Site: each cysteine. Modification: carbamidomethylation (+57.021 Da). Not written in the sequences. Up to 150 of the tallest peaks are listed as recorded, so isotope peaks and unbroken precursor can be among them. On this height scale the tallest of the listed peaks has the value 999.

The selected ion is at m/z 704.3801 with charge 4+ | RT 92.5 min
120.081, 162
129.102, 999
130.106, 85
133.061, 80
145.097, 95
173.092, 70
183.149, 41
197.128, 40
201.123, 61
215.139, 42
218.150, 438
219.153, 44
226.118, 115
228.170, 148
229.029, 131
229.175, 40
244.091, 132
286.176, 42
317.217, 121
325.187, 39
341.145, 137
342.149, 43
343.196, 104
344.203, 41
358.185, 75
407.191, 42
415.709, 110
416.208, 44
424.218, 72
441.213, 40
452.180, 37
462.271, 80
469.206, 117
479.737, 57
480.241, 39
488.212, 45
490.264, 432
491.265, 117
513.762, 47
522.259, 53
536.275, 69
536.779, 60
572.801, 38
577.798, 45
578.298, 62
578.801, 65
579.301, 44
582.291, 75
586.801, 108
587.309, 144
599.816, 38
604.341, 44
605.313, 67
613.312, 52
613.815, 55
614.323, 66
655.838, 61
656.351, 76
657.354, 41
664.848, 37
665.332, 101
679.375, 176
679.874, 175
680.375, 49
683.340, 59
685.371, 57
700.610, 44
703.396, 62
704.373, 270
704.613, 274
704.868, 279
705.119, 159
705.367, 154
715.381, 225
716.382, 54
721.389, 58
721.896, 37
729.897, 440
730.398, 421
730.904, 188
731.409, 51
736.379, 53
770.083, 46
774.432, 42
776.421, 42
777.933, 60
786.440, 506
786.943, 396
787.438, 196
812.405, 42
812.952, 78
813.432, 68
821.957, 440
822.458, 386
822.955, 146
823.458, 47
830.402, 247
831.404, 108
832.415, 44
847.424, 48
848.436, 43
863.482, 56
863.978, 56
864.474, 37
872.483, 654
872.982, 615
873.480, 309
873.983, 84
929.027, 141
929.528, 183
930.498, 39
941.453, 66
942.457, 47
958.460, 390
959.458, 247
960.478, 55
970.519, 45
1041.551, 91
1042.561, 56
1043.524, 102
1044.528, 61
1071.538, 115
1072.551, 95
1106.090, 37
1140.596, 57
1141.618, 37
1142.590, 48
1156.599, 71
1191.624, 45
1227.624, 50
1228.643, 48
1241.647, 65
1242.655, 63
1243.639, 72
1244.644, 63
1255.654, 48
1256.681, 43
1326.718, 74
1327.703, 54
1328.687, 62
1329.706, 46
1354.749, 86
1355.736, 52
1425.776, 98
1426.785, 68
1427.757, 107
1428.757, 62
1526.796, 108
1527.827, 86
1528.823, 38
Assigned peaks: 218.150 [y2]; 317.217 [y3]; 774.432 [y8]; 679.375 [y13++]; 729.897 [y14++]; 786.440 [y15++]; 821.957 [y16++]; 872.483 [y17++]; 929.027 [y18++]; 228.170 [b2]; 343.196 [b3]; 490.264 [b4]; 715.381 [b6]; 830.402 [b7]; 415.709 [b7++]; 958.460 [b8]; 479.737 [b8++]; 1071.538 [b9]; 536.275 [b9++]; 586.801 [b10++]; 1243.639 [b11]; 201.123 [y2-NH3]; 721.389 [y14-NH3++]; 777.933 [y15-NH3++]; 812.952 [y16-H2O++]; 863.482 [y17-H2O++]; 1041.551 [y20-H2O++]; 1106.090 [y21-NH3++]; 325.187 [b3-H2O]; 407.191 [b7-NH3++]; 577.798 [b10-H2O++]; 613.312 [b11-H2O++]; 462.271 [a4]; 704.373 [precursor++++]; 145.097 [internal TA-CO]; 173.092 [internal TA]; 197.128 [internal LT-H2O]; 215.139 [internal LT]; 226.118 [internal PQ]; 244.091 [internal QD]; 286.176 [internal LTA]; 341.145 [internal PQD]; 469.206 [internal PQDQ]; 488.212 [internal DFPQ]; 582.291 [internal PQDQL]; 120.081 [imm F]; 219.153 [y2 isotope]; 229.175 [b2 isotope]; 342.149 [internal PQD isotope]; 344.203 [b3 isotope]; 416.208 [b7++ isotope]; 480.241 [b8++ isotope]; 491.265 [b4 isotope]; 536.779 [b9++ isotope]; 578.298 [b10-H2O++ isotope]; 578.801 [b10-H2O++ 2nd isotope]; 579.301 [b10-H2O++ 3rd isotope]; 613.815 [b11-H2O++ isotope]; 614.323 [b11-H2O++ 2nd isotope]; 679.874 [y13++ isotope]; 680.375 [y13++ 2nd isotope]; 716.382 [b6 isotope]; 721.896 [y14-NH3++ isotope]; 730.398 [y14++ isotope]; 730.904 [y14++ 2nd isotope]; 731.409 [y14++ 3rd isotope]; 786.943 [y15++ isotope]; 787.438 [y15++ 2nd isotope]; 822.458 [y16++ isotope]; 822.955 [y16++ 2nd isotope]; 823.458 [y16++ 3rd isotope]; 831.404 [b7 isotope]; 832.415 [b7 2nd isotope]; 863.978 [y17-H2O++ isotope]; 864.474 [y17-H2O++ 2nd isotope]; 872.982 [y17++ isotope]; 873.480 [y17++ 2nd isotope]; 873.983 [y17++ 3rd isotope]; 929.528 [y18++ isotope]; 959.458 [b8 isotope]; 1072.551 [b9 isotope]; 1244.644 [b11 isotope]
Putative IDs: {"KVDFPQDQLTALTGRIQEAGTEVVKA": 0.99}
Calculated monoisotopic mass: 2813.4923 Da | Precursor mass error: -0.4 ppm | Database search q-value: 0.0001 | Stretches of unproven order: K1-V2, P5-Q6, G14-E18, A19-V23, K25-A26

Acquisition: Sample origin: Homo sapiens. The sample: material: frontal cortex; clinical group: Alzheimer's disease. The protein sample was treated with Lys-N for digestion. The peptide ions were fragmented by HCD; the mass spectrometer was Orbitrap Eclipse.